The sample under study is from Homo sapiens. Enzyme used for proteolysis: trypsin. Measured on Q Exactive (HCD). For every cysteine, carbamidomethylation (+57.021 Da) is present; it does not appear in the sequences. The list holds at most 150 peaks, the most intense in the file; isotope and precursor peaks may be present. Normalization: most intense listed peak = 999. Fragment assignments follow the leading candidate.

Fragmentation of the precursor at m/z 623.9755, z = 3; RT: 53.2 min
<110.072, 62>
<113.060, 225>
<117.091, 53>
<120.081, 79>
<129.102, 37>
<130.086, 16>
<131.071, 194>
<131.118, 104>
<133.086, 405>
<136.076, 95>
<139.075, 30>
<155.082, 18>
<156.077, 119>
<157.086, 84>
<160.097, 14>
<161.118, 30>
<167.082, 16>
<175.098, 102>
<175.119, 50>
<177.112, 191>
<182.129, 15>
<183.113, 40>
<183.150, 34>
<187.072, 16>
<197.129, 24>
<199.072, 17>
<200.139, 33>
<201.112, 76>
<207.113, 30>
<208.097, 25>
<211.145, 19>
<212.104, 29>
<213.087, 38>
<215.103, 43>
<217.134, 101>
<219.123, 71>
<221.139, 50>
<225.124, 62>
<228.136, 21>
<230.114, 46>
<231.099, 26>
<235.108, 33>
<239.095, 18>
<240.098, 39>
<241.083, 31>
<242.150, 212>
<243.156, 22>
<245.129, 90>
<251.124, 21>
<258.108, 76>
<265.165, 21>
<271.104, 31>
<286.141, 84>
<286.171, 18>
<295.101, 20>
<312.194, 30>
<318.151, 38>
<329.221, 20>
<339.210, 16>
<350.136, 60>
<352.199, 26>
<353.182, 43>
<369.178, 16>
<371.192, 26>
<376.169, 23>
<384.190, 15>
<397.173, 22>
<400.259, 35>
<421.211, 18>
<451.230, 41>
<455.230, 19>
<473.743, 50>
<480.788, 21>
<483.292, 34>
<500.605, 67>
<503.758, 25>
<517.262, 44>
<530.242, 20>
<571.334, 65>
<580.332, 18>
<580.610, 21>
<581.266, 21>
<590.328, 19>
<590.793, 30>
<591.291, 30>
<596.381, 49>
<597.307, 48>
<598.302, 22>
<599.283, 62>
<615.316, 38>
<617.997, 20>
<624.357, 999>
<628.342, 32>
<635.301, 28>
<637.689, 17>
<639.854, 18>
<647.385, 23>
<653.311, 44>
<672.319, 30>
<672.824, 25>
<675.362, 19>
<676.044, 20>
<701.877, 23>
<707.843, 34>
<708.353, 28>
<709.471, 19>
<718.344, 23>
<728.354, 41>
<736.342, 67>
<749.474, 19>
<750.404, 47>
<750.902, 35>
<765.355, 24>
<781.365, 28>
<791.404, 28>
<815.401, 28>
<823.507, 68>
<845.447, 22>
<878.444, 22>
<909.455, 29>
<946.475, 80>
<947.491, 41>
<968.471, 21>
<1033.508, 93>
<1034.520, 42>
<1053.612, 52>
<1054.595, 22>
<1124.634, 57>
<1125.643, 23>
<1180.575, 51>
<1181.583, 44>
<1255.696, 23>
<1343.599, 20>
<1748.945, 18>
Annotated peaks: 156.077: y1; 271.104: y2; 384.190: y3; 599.283: y5; 736.342: y6; 946.475: y8; 473.743: y8 2+; 1033.508: y9; 517.262: y9 2+; 1180.575: y10; 590.793: y10 2+; 672.319: y11 2+; 707.843: y12 2+; 765.355: y13 2+; 242.150: b2; 581.266: y5-H2O; 225.124: b2-NH3; 791.404: b14-H2O 2+; 286.141: int. VDA; 350.136: int. DAY; 110.072: immonium H; 120.081: immonium F; 136.076: immonium Y; 243.156: b2 isotope; 591.291: y10 2+ isotope; 672.824: y11 2+ isotope; 1034.520: y9 isotope; 1181.583: y10 isotope
Proposed peptides:
1) IQVDAYFSPIHSQLDH (confident)
PTMs: none
Chemical formula: C85H124N22O26
Theoretical neutral mass: 1868.9057 Da
Bonds covered: 12 of 15
Organism: Homo sapiens
Measured neutral mass: 1868.905 Da
Residues whose order the peaks leave open: I1-Q2, P9-I10, S12-Q13